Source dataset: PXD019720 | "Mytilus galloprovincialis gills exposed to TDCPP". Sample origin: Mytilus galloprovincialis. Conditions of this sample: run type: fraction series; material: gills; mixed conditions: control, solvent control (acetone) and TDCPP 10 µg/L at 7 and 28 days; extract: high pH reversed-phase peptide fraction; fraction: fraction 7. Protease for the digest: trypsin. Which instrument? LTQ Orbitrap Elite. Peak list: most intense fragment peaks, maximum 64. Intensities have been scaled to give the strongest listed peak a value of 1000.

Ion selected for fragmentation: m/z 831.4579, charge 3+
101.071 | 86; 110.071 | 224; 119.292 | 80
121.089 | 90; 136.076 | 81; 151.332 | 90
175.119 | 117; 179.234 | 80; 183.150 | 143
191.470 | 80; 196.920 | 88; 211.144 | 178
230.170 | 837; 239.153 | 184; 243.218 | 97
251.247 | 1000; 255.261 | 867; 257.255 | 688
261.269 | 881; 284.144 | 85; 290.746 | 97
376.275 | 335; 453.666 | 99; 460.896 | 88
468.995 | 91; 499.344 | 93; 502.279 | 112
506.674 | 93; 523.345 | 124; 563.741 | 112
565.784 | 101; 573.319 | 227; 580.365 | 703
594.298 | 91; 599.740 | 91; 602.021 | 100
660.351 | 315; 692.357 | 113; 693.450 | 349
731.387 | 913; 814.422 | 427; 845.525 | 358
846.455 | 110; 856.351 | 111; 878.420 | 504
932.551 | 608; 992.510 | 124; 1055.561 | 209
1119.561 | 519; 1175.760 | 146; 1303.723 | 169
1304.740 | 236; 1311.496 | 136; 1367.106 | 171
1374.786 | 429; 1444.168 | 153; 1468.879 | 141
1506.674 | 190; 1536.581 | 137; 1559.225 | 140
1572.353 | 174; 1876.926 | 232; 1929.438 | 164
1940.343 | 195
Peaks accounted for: 101.071 (immonium Q); 230.170 (intact tag); 376.275 (y1); 502.279 (b4); 523.345 (y2); 573.319 (b5); 580.365 (y3); 660.351 (b6); 693.450 (y4); 731.387 (b7); 814.422 (b8-CH4SO); 878.420 (b8); 1055.561 (b10-CH4SO); 1119.561 (b10)
Best candidate: [TMT6plex]-AGGSASAM[Oxidation]LQPLLDNQIGFK[TMT6plex], probability 99%
Mods: a TMT 6/10/11-plex tag on the N-terminus, oxidation on M8 and a TMT 6/10/11-plex tag on K20; Calculated monoisotopic mass: 2491.3510 Da; Matched intensity: 35%; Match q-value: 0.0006; Stretches of unproven order: A1-S4, L9-Q10, P11-Q16